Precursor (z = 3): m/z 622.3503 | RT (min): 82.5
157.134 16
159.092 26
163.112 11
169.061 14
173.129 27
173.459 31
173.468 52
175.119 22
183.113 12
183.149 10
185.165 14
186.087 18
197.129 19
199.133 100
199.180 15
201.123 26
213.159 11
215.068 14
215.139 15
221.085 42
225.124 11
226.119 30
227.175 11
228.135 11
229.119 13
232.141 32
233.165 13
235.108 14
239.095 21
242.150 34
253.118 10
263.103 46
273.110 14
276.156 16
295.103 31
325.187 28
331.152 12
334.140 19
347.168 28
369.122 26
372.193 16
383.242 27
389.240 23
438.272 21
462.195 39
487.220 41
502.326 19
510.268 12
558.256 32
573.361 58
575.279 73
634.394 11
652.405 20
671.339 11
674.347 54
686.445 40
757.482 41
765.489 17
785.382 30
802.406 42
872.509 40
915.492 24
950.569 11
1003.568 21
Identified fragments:
- b2-NH3, 169.061
- y1, 175.119
- b2, 186.087
- y2, 232.141
- internal PQV, 325.187
- y3, 347.168
- internal PQVI, 438.272
- y4, 462.195
- b5, 510.268
- y5-NH3, 558.256
- y5, 575.279
- internal PQVITL, 652.405
- y6, 674.347
- y7-NH3, 785.382
- y7, 802.406
- y8, 915.492
- b9, 950.569
Assignment: ANPQVITLLLQVLDDGR (0.90)
Modified residues: none
Chemical formula: C82H141N23O26
Calculated mass: 1864.0418 Da
Mass error: -6.8 ppm
Cleavages seen: 10 of 16
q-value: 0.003

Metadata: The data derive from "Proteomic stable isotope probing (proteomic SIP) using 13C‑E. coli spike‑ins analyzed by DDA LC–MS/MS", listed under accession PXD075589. Benchmarking of proteomic stable isotope probing: peptides from E. coli grown with defined 13C enrichment (2%, 5%, 50%) were spiked into mouse fecal microbiome peptides at 10:1 or 100:1 ratios, in triplicate. The aim was to assess detection and atom% quantification of labeled peptides in a complex community background. Proteolysis: trypsin. Instrument used: Orbitrap Fusion. Fragmentation used: HCD.